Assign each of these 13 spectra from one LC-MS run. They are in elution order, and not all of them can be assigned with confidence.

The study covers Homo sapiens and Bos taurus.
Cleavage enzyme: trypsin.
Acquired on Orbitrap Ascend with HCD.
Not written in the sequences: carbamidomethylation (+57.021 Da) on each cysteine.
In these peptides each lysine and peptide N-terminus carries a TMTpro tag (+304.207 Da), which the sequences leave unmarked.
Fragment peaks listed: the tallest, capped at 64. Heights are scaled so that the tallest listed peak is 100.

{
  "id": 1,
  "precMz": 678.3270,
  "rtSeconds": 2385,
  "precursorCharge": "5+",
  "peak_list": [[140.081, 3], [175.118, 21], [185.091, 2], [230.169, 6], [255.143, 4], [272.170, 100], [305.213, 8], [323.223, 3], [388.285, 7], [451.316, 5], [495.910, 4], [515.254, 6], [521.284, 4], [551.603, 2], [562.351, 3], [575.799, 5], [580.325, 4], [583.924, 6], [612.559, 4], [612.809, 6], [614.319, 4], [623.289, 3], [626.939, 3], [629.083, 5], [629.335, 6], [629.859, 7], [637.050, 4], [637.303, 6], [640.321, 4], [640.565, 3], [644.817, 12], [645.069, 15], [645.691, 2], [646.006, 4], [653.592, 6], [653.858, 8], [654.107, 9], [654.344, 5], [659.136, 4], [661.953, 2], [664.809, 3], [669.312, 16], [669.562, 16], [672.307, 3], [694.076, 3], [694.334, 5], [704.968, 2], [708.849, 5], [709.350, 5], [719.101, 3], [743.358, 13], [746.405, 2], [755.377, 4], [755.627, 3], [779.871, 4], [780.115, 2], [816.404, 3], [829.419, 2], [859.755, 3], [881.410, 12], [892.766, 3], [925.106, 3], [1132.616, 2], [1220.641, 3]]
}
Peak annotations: 175.118 y1, 185.091 PS internal, 255.143 y2-NH3, 272.170 y2, 305.213 intact tag, 515.254 y5, 521.284 b2, 562.351 EK internal, 575.799 b8(2+), 580.325 a3, 614.319 y6, 640.321 b9(2+), 661.953 b15(3+), 704.968 b16(3+), 708.849 b10(2+), 709.350 b10(2+) isotope, 743.358 b11-H3PO4(2+), 881.410 b6, 925.106 b19(3+)
Candidate: SESGTDLREHS[Phospho]PSESEKEVVGADPR with an M+1 precursor
Confidence in the match: highly likely, 95%
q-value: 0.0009

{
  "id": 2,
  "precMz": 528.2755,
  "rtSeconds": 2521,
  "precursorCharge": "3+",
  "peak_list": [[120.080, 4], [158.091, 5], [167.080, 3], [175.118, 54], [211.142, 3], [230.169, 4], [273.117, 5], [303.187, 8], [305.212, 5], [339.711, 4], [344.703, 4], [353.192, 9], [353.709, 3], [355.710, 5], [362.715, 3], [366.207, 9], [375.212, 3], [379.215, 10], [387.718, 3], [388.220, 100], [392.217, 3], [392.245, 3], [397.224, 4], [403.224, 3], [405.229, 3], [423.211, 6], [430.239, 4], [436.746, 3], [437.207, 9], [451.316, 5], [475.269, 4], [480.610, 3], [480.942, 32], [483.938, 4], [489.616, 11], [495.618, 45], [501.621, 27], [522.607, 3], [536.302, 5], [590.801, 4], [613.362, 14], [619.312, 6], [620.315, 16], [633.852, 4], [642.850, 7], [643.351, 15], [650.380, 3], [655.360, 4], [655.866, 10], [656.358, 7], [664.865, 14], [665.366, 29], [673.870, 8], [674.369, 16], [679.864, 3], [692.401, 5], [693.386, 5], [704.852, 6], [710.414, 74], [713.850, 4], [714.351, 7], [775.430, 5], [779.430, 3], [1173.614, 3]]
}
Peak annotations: 158.091 y1-NH3, 175.118 y1, 211.142 PL internal, 273.117 y2-NH3, 303.187 b3(2+), 305.212 intact tag, 344.703 b4-H2O(2+), 353.709 b4(2+), 355.710 y6(2+), 388.220 b5-H3PO4(2+), 392.245 b1, 403.224 y3, 436.746 b6-H3PO4(2+), 437.207 b5(2+), 495.618 precursor-H3PO4(3+), 536.302 PPLLD internal, 590.801 b8(2+), 613.362 y5, 655.866 b10-H3PO4(2+), 692.401 y6-H2O, 693.386 y6-NH3, 704.852 b10(2+), 710.414 y6, 775.430 b5-H3PO4, 779.430 y7-H3PO4
Candidate: SGRTS[Phospho]PPLLDR
Confidence in the match: highly likely, 95%

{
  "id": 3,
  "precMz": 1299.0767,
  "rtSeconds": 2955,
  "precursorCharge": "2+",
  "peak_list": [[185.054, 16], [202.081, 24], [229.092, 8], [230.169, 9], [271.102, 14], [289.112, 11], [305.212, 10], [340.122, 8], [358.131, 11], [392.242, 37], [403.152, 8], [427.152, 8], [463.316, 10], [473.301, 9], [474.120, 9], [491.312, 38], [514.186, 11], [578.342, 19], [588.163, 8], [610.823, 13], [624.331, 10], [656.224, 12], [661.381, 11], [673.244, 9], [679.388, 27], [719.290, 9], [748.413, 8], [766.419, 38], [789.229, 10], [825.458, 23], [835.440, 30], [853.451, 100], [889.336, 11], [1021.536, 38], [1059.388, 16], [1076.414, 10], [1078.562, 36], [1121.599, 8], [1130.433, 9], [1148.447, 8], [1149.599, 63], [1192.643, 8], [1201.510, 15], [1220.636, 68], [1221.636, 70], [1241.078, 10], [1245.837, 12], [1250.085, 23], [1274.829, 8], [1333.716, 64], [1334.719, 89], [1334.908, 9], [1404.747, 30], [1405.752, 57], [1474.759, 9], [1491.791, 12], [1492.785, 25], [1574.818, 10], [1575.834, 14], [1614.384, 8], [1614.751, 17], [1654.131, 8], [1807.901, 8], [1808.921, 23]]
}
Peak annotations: 202.081 y2-H3PO4, 229.092 NN internal, 289.112 y3-H3PO4, 305.212 intact tag, 392.242 b1, 403.152 SNNS internal, 463.316 a2, 473.301 b2-H2O, 474.120 y4, 491.312 b2, 578.342 b3, 588.163 y5, 661.381 b4-H2O, 679.388 b4, 748.413 b5-H2O, 766.419 b5, 789.229 y7, 825.458 a6, 835.440 b6-H2O, 853.451 b6, 1021.536 b8, 1078.562 b9, 1121.599 a10, 1149.599 b10, 1192.643 a11, 1220.636 b11, 1221.636 b11 isotope, 1333.716 b12, 1334.719 b12 isotope, 1404.747 b13, 1405.752 b13 isotope, 1491.791 b14, 1492.785 b14 isotope, 1574.818 b15-H2O, 1575.834 b15-H2O isotope, 1807.901 b18
Candidate: SVSTSSPAGAAIASTSGASNNSSS[Phospho]N with an M+1 precursor
Confidence in the match: highly likely, 85%
Alternatives: SVSTSSPAGAAIASTSGASNNSS[Phospho]SN with an M+1 precursor (less likely, 10%)
Too few site-determining ions to place the modification firmly.

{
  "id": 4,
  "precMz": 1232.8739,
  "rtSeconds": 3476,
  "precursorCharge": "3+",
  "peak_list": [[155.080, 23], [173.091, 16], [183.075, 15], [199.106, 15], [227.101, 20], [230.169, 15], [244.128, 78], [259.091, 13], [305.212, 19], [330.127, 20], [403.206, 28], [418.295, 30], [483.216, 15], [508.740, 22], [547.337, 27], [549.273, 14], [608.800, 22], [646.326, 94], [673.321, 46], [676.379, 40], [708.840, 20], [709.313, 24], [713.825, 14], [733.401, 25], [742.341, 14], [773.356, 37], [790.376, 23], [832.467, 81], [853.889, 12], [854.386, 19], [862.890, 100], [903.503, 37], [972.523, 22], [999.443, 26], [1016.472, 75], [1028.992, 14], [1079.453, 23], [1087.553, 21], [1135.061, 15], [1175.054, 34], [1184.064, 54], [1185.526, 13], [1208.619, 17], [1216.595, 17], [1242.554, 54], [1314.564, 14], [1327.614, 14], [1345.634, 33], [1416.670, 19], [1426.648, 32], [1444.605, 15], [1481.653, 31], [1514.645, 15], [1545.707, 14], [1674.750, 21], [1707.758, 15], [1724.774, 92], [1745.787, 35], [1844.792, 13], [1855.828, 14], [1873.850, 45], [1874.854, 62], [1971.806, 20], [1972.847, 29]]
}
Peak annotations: 155.080 PG internal, 227.101 y2-NH3, 244.128 y2, 259.091 EE internal, 305.212 intact tag, 330.127 EEA internal, 403.206 PPAH internal, 418.295 b1, 483.216 PGSGPS internal, 508.740 y10(2+), 547.337 b2, 549.273 y5, 646.326 y6, 676.379 b3, 713.825 y14(2+), 733.401 b4, 742.341 y15(2+), 773.356 y8-NH3, 790.376 y8, 832.467 b5, 853.889 y18-H2O(2+), 854.386 y18-H2O(2+) isotope, 862.890 y18(2+), 903.503 b6, 972.523 b7-H3PO4, 999.443 y10-NH3, 1016.472 y10, 1087.553 b8-H3PO4, 1185.526 b8, 1216.595 b9-H3PO4, 1242.554 y12, 1314.564 b9, 1345.634 b10-H3PO4, 1416.670 b11-H3PO4, 1426.648 y14, 1514.645 b11, 1545.707 b12-H3PO4, 1674.750 b13-H3PO4, 1707.758 y18-NH3, 1724.774 y18, 1745.787 b14-H3PO4, 1873.850 b15-H3PO4, 1874.854 b15-H3PO4 isotope, 1971.806 b15
Candidate: LEEGVAS[Phospho]DEEAEEAQPGSGPSPEPEGSPPAHPQ with an M+1 precursor
Confidence in the match: almost certain, 98%
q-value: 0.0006

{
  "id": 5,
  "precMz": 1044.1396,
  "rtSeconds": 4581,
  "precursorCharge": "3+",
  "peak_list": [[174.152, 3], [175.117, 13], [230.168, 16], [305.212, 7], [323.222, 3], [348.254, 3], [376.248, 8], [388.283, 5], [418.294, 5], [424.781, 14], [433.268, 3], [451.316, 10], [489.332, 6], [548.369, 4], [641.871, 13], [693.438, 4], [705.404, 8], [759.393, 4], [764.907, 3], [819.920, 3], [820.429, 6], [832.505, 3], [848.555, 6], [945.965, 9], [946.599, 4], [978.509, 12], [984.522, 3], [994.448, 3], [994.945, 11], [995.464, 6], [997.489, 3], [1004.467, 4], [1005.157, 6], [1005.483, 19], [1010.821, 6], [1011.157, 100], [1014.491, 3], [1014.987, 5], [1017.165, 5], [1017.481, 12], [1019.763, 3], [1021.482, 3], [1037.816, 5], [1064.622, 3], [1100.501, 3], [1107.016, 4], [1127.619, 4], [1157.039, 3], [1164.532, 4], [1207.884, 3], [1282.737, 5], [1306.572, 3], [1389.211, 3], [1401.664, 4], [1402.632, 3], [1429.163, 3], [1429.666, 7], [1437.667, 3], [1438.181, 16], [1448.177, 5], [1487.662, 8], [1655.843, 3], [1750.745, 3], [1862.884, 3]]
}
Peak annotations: 175.117 y1, 305.212 intact tag, 348.254 a1, 376.248 b1, 424.781 y4(2+), 489.332 b2, 641.871 y8(2+), 705.404 b4, 819.920 y11-NH3(2+), 820.429 b5, 848.555 y4, 1004.467 b7-H3PO4, 1005.483 y14-H2O(2+), 1011.157 precursor-H3PO4(3+), 1014.491 y14(2+), 1014.987 y14(2+) isotope, 1037.816 precursor-H2O(3+), 1064.622 y6, 1282.737 y8, 1429.163 b20-H3PO4(2+), 1429.666 b20-H3PO4(2+) isotope, 1655.843 y11
Candidate: ALTDDS[Phospho]DENEEEDAFTDQKIR with an M+1 precursor
Confidence in the match: more likely than not, 65%
Alternatives: ALTDDS[Phospho]DEN[Deamidated]EEEDAFTDQKIR (less likely, 35%)
A deamidated peptide is hard to tell from a heavier isotope of the unmodified one.

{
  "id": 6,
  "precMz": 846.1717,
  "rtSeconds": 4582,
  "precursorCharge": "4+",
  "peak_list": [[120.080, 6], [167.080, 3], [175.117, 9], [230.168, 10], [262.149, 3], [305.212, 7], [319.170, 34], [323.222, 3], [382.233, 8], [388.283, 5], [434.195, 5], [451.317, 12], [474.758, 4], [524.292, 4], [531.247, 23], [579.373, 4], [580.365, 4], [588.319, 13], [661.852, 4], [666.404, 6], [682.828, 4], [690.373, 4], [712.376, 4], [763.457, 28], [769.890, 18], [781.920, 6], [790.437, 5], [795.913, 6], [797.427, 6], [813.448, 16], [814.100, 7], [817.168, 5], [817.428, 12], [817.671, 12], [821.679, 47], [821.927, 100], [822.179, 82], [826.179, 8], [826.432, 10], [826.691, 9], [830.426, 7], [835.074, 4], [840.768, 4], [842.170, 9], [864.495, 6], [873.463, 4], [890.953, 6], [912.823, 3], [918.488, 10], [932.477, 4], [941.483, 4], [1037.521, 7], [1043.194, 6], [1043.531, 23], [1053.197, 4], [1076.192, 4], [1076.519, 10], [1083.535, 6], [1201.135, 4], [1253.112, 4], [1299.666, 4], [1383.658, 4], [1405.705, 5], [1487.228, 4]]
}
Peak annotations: 120.080 Imm-F, 175.117 y1, 262.149 y2, 305.212 intact tag, 319.170 y3, 434.195 y4, 474.758 b7(2+), 524.292 b8(2+), 531.247 y5, 588.319 b9(2+), 661.852 b10(2+), 712.376 b11(2+), 769.890 b12(2+), 817.428 b13-H2O(2+), 821.679 precursor-H3PO4(4+), 821.927 precursor-H3PO4(4+) isotope, 822.179 precursor-H3PO4(4+) 2nd isotope, 826.432 b13(2+), 873.463 y13-H3PO4(2+), 890.953 b14(2+), 932.477 b15-H2O(2+), 941.483 b15(2+)
Candidate: TRGGGQSVQFTDIETLKQES[Phospho]PN[Deamidated]GSR
Confidence in the match: highly likely, 90%

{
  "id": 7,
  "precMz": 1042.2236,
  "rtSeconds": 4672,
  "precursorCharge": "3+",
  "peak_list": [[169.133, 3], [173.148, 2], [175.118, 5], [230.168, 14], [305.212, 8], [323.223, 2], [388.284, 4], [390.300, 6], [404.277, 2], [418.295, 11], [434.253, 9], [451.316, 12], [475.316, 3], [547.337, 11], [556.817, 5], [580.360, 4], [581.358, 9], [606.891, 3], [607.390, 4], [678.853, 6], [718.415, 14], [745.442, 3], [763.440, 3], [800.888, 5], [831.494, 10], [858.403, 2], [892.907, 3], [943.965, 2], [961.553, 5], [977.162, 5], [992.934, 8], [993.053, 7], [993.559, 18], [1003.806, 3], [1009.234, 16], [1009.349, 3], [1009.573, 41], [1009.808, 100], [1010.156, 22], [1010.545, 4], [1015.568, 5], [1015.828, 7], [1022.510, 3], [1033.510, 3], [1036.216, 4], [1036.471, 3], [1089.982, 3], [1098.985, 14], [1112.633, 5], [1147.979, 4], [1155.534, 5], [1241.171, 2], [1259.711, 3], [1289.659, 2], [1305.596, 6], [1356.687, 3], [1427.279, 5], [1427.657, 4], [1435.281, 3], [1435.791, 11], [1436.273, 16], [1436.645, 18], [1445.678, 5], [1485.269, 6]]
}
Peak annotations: 305.212 intact tag, 434.253 b1, 451.316 y1, 547.337 b2, 580.360 y2, 581.358 y2 isotope, 606.891 y5(2+), 607.390 y5(2+) isotope, 745.442 b4, 763.440 y4-NH3, 1009.234 precursor-H3PO4(3+), 1009.573 precursor-H3PO4(3+) isotope, 1036.216 precursor-NH3(3+), 1259.711 b9
Candidate: ELPTVTTNVQNS[Phospho]QDKSIEK with an M+1 precursor
Confidence in the match: about even, 55%
Alternatives: ELPTVT[Phospho]TNVQNSQDKSIEK with an M+1 precursor (less likely, 5%); ELPTVTTNVQNS[Phospho]Q[Deamidated]DKSIEK (less likely, 5%); ELPTVTTNVQN[Deamidated]S[Phospho]QDKSIEK (less likely, 5%); another sequence or form (less likely, 30%)

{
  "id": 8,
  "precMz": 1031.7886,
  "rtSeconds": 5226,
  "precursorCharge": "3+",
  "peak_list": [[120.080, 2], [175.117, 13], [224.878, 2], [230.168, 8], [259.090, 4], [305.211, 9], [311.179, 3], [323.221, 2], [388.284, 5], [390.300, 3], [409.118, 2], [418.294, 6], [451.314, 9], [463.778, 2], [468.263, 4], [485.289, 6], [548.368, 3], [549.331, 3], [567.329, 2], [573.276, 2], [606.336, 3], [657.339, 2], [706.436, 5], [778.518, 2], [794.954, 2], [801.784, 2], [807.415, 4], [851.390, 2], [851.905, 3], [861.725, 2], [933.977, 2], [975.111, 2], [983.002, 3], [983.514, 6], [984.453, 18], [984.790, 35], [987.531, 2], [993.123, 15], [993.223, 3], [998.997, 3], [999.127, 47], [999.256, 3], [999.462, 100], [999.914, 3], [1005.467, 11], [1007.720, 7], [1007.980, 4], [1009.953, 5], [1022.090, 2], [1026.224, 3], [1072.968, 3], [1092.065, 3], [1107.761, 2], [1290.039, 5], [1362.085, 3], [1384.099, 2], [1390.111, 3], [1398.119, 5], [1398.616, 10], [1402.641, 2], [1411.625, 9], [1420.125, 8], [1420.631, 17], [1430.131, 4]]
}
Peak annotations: 175.117 y1, 305.211 intact tag, 390.300 a1, 418.294 b1, 463.778 y9(2+), 468.263 y4-NH3, 485.289 y4, 549.331 b2, 567.329 y5-NH3, 657.339 y12(2+), 807.415 b4
Candidate: IMEETS[Phospho]GMEEEEEEESIAAVPGRR with an M+1 precursor
Confidence in the match: about even, 50%
Alternatives: IMEET[Phospho]SGMEEEEEEESIAAVPGRR with an M+1 precursor (less likely, 35%); another sequence or form (less likely, 15%)
Too few site-determining ions to place the modification firmly.

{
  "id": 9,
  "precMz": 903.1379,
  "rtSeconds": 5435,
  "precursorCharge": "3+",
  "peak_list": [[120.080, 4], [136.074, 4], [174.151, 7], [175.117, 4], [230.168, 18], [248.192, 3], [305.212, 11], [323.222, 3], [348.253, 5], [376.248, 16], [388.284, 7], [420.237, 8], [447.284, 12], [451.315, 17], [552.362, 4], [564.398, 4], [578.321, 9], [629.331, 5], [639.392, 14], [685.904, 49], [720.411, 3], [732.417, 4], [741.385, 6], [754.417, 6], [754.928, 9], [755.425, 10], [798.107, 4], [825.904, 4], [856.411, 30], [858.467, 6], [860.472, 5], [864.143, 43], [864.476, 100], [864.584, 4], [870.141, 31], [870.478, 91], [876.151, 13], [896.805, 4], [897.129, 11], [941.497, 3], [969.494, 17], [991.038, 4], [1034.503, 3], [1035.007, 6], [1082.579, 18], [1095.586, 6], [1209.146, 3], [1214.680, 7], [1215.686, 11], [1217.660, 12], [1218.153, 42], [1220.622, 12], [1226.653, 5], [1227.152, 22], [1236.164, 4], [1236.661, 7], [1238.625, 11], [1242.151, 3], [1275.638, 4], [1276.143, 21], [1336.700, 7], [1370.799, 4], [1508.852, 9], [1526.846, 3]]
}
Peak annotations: 136.074 Imm-Y, 305.212 intact tag, 348.253 a1, 376.248 b1, 447.284 b2, 451.315 y1, 552.362 y2, 578.321 b3, 639.392 y3, 685.904 y7(2+), 720.411 y8-H3PO4(2+), 732.417 PSKD internal, 741.385 b4, 754.417 y4, 755.425 y4 isotope, 856.411 b5, 870.141 precursor-H3PO4(3+), 870.478 precursor-H3PO4(3+) isotope, 896.805 precursor-H2O(3+), 897.129 precursor-NH3(3+), 941.497 a6, 969.494 b6, 1034.503 b13(2+), 1035.007 b13(2+) isotope, 1082.579 b7, 1238.625 b9-H3PO4, 1370.799 y7, 1526.846 y9-H3PO4
Candidate: AAMYDIISS[Phospho]PSKDSTK with an M+1 precursor
Confidence in the match: highly likely, 95%

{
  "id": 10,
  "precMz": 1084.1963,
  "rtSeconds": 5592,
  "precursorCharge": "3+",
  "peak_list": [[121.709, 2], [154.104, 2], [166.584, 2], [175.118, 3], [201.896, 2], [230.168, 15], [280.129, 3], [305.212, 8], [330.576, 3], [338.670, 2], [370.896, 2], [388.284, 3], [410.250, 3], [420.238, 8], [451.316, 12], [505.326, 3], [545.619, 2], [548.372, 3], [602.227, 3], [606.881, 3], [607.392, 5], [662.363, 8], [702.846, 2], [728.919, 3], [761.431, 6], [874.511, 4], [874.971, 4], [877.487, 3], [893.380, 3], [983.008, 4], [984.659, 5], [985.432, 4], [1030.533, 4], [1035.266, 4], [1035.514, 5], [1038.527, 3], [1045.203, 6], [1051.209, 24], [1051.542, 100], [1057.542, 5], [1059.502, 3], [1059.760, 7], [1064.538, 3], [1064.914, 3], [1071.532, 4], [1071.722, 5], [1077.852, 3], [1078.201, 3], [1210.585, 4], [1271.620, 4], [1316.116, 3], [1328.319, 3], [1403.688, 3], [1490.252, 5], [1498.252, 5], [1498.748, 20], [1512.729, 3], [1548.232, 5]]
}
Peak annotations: 305.212 intact tag, 420.238 b1, 451.316 y1, 505.326 a2, 606.881 y5(2+), 662.363 b3, 728.919 y7(2+), 761.431 b4, 874.511 b5, 874.971 y9(2+), 983.008 y11(2+), 984.659 y3, 1051.209 precursor-H3PO4(3+), 1051.542 precursor-H3PO4(3+) isotope, 1077.852 precursor-H2O(3+), 1078.201 precursor-NH3(3+), 1403.688 b10-H3PO4
Candidate: DIEVLS[Phospho]EDTDYEEDEVTKK with an M+1 precursor
Confidence in the match: highly likely, 85%
Alternatives: DIEVLSEDT[Phospho]DYEEDEVTKK with an M+1 precursor (less likely, 5%)
Too few site-determining ions to place the modification firmly.
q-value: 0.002

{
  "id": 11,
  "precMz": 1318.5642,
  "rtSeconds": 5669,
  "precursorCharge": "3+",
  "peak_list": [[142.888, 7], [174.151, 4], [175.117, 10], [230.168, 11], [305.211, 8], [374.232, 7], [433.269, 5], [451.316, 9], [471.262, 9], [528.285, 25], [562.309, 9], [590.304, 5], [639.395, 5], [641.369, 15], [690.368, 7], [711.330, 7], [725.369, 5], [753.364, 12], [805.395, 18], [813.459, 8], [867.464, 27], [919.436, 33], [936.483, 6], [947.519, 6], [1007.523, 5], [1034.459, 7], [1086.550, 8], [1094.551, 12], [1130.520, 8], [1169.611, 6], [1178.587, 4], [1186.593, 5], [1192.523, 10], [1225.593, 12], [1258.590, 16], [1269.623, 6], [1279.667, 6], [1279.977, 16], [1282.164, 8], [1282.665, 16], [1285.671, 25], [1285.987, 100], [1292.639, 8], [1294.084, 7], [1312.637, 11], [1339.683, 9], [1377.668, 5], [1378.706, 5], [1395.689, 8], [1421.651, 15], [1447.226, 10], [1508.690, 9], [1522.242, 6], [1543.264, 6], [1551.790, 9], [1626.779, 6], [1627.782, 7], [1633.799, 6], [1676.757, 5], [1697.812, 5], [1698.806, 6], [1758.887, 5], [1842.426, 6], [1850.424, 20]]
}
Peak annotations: 175.117 y1, 305.211 intact tag, 433.269 b2, 471.262 y4, 528.285 y5, 562.309 b3, 641.369 y6, 690.368 b4, 805.395 b5, 867.464 y8, 919.436 b6, 936.483 y9-H3PO4, 1007.523 y10-H3PO4, 1034.459 y9, 1094.551 y11-H3PO4, 1192.523 y11, 1225.593 y12-H3PO4, 1258.590 b9, 1395.689 y14-H3PO4, 1421.651 b10, 1508.690 b11, 1626.779 y17-H3PO4, 1627.782 y17-H3PO4 isotope, 1676.757 b12-H2O, 1697.812 y18-H3PO4, 1698.806 y18-H3PO4 isotope
Candidate: GAEQDNPNQYSWGEN[Deamidated]YAGSSGLMSAS[Phospho]PELGPAQR
Confidence in the match: about even, 55%
Alternatives: GAEQDNPNQYSWGENYAGSSGLMSAS[Phospho]PELGPAQR with an M+1 precursor (less likely, 35%)
A deamidated peptide is hard to tell from a heavier isotope of the unmodified one.

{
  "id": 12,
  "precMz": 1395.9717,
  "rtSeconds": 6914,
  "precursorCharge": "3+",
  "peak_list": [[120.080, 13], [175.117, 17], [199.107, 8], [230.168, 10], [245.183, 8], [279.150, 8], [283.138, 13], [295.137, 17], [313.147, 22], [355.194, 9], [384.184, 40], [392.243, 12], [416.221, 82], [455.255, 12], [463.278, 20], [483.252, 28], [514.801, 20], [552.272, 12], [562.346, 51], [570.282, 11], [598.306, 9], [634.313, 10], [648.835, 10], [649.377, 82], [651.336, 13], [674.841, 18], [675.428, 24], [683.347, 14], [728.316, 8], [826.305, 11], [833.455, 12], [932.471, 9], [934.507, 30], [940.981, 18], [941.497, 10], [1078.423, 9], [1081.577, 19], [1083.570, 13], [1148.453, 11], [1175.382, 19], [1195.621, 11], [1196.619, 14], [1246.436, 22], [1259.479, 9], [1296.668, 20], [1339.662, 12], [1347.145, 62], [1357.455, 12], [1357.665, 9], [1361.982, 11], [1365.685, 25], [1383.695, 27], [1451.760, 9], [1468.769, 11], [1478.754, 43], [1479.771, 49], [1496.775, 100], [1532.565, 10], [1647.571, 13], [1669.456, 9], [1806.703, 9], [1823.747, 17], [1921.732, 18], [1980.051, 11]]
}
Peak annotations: 120.080 Imm-F, 175.117 y1, 199.107 PT internal, 295.137 PTN-H2O internal, 313.147 PTN internal, 355.194 AVSP internal, 384.184 PTNA internal, 392.243 b1, 416.221 y4, 463.278 b2, 483.252 PTNAV internal, 562.346 b3, 570.282 PTNAVS internal, 649.377 b4, 728.316 y8-H3PO4, 826.305 y8, 833.455 b6, 934.507 b7, 1081.577 b8, 1148.453 y12-H3PO4, 1175.382 y11, 1195.621 b9, 1196.619 b9 isotope, 1246.436 y12, 1296.668 b10, 1357.455 y13-NH3, 1365.685 b11-H2O, 1383.695 b11, 1478.754 b12-H2O, 1479.771 b12-NH3, 1496.775 b12, 1532.565 y15, 1647.571 y16
Candidate: SAVSPSTFNTSIPTNAVSVVSSVDSAQASDM[Oxidation]GGES[Phospho]PGSR with an M+2 precursor
Confidence in the match: about even, 55%
Alternatives: SAVSPSTFNTSIPTN[Deamidated]AVSVVSSVDSAQASDM[Oxidation]GGES[Phospho]PGSR with an M+1 precursor (less likely, 35%)
A deamidated peptide is hard to tell from a heavier isotope of the unmodified one.

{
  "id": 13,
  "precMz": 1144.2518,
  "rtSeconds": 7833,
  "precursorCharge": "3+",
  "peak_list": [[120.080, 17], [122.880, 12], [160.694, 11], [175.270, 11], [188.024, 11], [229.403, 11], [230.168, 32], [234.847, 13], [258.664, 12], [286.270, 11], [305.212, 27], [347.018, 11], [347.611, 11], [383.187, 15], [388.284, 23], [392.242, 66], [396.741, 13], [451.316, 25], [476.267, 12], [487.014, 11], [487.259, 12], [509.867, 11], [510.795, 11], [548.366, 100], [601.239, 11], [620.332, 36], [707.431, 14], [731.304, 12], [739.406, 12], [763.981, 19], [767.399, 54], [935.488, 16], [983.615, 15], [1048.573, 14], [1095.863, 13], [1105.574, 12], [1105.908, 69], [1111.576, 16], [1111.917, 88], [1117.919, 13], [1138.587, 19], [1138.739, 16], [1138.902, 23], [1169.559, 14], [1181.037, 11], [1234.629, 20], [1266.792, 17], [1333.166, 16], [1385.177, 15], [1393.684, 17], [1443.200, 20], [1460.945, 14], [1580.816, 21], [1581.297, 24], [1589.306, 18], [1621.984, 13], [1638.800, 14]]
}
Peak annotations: 120.080 Imm-F, 305.212 intact tag, 392.242 b1, 451.316 y1, 548.366 y2, 620.332 b3, 707.431 y7(2+), 739.406 a4, 763.981 y8(2+), 767.399 b4, 935.488 b6, 1048.573 b7, 1111.576 precursor-H3PO4(3+), 1138.739 y5, 1234.629 b9, 1266.792 y6
Candidate: SPMFPALGEAS[Phospho]SDDDLFQSAKPK
Confidence in the match: about even, 50%
Alternatives: SPMFPALGEASS[Phospho]DDDLFQSAKPK (about even, 45%)
Too few site-determining ions to place the modification firmly.